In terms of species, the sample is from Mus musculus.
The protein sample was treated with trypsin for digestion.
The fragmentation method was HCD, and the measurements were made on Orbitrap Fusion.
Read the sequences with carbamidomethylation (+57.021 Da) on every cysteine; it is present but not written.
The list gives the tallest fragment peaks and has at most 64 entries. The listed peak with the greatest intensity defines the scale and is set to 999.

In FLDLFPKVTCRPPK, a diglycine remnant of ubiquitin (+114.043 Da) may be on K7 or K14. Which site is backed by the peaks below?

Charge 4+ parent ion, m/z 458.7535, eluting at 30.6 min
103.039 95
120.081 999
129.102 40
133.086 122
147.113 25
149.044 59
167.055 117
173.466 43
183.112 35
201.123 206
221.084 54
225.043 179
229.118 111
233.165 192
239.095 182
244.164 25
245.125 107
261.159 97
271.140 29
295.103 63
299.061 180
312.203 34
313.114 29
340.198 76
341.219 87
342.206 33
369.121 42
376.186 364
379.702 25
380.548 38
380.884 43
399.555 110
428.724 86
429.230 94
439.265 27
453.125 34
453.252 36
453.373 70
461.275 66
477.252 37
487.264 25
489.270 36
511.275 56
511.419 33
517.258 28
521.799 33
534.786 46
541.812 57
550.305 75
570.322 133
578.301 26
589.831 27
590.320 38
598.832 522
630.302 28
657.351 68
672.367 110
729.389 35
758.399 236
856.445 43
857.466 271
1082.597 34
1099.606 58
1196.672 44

Ion evidence (y7(2+) at 429.230, y6 at 758.399 and y7 at 857.466) fits K7, not K14. The site is K7, and the peptide is written FLDLFPK[GG]VTCRPPK.

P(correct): 99%
Peak assignments: imm F = 120.081, y9(2+) = 598.832, b3 = 376.186, y7 = 857.466, y6 = 758.399, internal-VT = 201.123, a2 = 233.165, internal-LD = 229.118, y9(3+) = 399.555, y10(2+) = 672.367, b2 = 261.159, y7(2+) = 429.230, y3 = 341.219, internal-PK[GG] = 340.198, y8(2+) = 550.305, y5 = 657.351, a4 = 461.275, y8 = 1099.606, y9 = 1196.672, internal-PK[GG]VTCR = 856.445, y1-H2O = 129.102, y9-NH3(2+) = 590.320, b4 = 489.270, internal-VT-H2O = 183.112, internal-PK[GG]-CO = 312.203, internal-VTCR = 517.258, y9-H2O(2+) = 589.831, internal-PK[GG]V = 439.265, y1 = 147.113, y2 = 244.164, internal-FPK[GG] = 487.264, y6(2+) = 379.702